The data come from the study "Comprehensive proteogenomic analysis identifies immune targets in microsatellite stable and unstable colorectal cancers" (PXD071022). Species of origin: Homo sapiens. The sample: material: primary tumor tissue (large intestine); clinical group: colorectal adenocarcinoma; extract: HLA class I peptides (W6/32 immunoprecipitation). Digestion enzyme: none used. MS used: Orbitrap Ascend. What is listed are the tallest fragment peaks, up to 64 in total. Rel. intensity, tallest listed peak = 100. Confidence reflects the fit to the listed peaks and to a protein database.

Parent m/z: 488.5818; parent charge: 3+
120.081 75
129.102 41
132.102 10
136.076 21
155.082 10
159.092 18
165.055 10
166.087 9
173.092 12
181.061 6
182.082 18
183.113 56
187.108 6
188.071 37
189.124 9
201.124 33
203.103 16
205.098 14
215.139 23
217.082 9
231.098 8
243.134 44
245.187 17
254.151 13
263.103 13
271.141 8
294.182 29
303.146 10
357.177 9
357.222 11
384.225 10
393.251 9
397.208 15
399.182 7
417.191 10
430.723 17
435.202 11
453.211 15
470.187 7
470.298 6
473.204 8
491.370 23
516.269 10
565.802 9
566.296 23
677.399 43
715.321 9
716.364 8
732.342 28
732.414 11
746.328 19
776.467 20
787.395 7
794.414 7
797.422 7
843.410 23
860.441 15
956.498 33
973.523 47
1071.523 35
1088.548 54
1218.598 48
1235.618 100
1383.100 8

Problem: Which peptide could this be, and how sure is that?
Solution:
1. EVFDLKERNQW, near certain, 99%

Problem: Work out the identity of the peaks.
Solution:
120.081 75 imm(F)
129.102 41 none
132.102 10 none
136.076 21 none
155.082 10 none
159.092 18 imm(W)
165.055 10 none
166.087 9 none
173.092 12 none
181.061 6 none
182.082 18 none
183.113 56 none
187.108 6 none
188.071 37 none
189.124 9 none
201.124 33 a2+
203.103 16 none
205.098 14 y1+
215.139 23 none
217.082 9 none
231.098 8 none
243.134 44 none
245.187 17 none
254.151 13 none
263.103 13 internal FD
271.141 8 none
294.182 29 none
303.146 10 none
357.177 9 none
357.222 11 none
384.225 10 none
393.251 9 none
397.208 15 none
399.182 7 none
417.191 10 none
430.723 17 y6++
435.202 11 none
453.211 15 none
470.187 7 none
470.298 6 none
473.204 8 b4-H2O+
491.370 23 none
516.269 10 none
565.802 9 none
566.296 23 b9++
677.399 43 none
715.321 9 y5-NH3+
716.364 8 none
732.342 28 y5+
732.414 11 none
746.328 19 none
776.467 20 none
787.395 7 none
794.414 7 none
797.422 7 none
843.410 23 none
860.441 15 y6+
956.498 33 y7-NH3+
973.523 47 y7+
1071.523 35 y8-NH3+
1088.548 54 y8+
1218.598 48 y9-NH3+
1235.618 100 y9+
1383.100 8 none
Probably mixed in: EAVGNIVKF, charge 2, m/z 488.78; its peaks: y1+ = 166.087; y2+ = 294.182; b4+ = 357.177; y3+ = 393.251; y6+ = 677.399; y7+ = 776.467